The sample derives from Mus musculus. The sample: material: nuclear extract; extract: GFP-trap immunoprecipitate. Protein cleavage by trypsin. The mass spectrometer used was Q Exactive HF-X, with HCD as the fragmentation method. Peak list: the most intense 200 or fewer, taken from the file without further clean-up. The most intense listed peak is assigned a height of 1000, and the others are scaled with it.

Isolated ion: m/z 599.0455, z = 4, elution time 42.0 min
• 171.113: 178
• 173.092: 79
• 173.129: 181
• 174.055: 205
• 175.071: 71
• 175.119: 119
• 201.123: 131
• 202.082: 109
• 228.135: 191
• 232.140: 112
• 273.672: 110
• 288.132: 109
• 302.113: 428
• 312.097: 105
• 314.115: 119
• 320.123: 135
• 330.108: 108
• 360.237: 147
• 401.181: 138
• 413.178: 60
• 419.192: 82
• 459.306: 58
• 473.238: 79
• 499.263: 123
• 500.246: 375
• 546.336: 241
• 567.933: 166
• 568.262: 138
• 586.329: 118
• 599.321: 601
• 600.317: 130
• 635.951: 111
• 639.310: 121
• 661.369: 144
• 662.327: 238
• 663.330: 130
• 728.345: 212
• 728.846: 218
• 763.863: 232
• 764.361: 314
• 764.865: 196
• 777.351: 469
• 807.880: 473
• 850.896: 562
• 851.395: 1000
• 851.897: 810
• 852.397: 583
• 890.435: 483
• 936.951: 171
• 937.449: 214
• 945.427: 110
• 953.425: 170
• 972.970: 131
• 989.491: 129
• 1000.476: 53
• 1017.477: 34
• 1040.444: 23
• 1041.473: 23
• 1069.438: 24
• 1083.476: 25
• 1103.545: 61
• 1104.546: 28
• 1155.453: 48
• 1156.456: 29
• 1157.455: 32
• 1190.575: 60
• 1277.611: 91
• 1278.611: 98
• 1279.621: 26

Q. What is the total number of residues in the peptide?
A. 22 amino acid residues.

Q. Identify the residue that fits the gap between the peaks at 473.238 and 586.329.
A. Gap of 113.091 observed, consistent with residue mass 113.084 for leucine or isoleucine (L/I).

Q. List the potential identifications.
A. NKETLSNETVSSNVIDYGHASK
ID confidence: confident
Other contenders: none

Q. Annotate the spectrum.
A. y8 890.44 | y7 777.35 | b9-H2O^2+ 500.25 | y6 662.33 | y6 13C 663.33 | y9 989.49 | y5 499.26 | y12^2+ 639.31 | b5 586.33 | y12 13C 1278.61 | y12 1277.61 | b4 473.24 | y10 1103.55 | y11 1190.58 | b9 1017.48 | y10 13C 1104.55 | y12 13C2 1279.62

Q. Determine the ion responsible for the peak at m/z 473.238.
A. What appears at m/z 473.238 is b4, namely the first 4 residues (NKET), charge 1+.

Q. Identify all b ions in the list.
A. b4, b5 and b9.

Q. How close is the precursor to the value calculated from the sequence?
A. The error is +0.9 ppm, given a calculated m/z of 599.0449.

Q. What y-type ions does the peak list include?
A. y5, y6, y7, y8, y9, y10, y11 and y12.